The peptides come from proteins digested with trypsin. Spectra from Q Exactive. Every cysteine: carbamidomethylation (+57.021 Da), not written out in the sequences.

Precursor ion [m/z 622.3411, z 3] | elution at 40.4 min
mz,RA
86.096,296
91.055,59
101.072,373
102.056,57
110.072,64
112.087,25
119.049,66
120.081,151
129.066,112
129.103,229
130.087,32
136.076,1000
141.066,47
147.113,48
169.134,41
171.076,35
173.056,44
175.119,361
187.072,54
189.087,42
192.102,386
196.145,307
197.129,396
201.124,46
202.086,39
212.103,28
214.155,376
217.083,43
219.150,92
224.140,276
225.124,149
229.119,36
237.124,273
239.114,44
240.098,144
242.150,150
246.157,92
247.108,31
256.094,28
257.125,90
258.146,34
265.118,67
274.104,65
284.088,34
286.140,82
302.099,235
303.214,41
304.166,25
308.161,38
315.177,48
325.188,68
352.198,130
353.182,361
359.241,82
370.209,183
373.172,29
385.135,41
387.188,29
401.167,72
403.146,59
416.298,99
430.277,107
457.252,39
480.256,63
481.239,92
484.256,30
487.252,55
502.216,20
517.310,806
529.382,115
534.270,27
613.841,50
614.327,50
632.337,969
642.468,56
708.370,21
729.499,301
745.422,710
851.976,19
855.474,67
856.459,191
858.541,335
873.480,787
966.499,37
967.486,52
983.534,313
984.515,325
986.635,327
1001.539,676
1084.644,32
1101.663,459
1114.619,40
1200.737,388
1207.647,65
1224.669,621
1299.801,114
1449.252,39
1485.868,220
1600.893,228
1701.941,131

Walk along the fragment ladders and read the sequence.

A neutral mass of 1864.001 Da follows from the precursor at m/z 622.3411 with charge 3+.

In the y series, reading runs from the C-terminus and begins at water plus a proton (19.018):
y1 175.119: +156.101 = R
y2 303.214: +128.095 = K
y3 416.298: +113.084 = L/I
y4 529.382: +113.084 = L/I
y5 642.468: +113.086 = L/I
y6 729.499: +87.031 = S
y7 858.541: +129.042 = E
y8 986.635: +128.094 = K
y9 1101.663: +115.028 = D
y10 1200.737: +99.074 = V
y11 1299.801: +99.064 = V
y 1485.868: +186.067 = perhaps W, or A + D, or E + G (order unknown)
y 1600.893: +115.025 = D
y 1701.941: +101.048 = T
Last y ion to whole peptide (MH+): 163.07 = Y

These steps get as far as YTD[gap 186.067]VVDKESLLLKR, leaving the gaps open. L = Leu or Ile.

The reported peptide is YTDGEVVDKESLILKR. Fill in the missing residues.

Gap 186.067 -> GE (186.064)
Calculated mass 1863.994 Da; observed 1864.001 Da.

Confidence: high
Peak annotations:
| m/z | ion |
|---|---|
| 86.096 | imm L/I |
| 102.056 | imm E |
| 112.087 | imm R-NH3 |
| 136.076 | imm Y |
| 175.119 | y1 |
| 237.124 | a2 |
| 247.108 | b2-H2O |
| 256.094 | internal TDG-H2O |
| 265.118 | b2 |
| 274.104 | internal TDG |
| 284.088 | internal DGE-H2O |
| 286.140 | internal GEV |
| 302.099 | internal DGE |
| 303.214 | y2 |
| 373.172 | internal DKE |
| 401.167 | internal DGEV |
| 403.146 | internal TDGE |
| 416.298 | y3 |
| 529.382 | y4 |
| 642.468 | y5 |
| 729.499 | y6 |
| 858.541 | y7 |
| 986.635 | y8 |
| 1084.644 | y9-NH3 |
| 1101.663 | y9 |
| 1200.737 | y10 |
| 1299.801 | y11 |
| 1485.868 | y13 |
| 1600.893 | y14 |
| 1701.941 | y15 |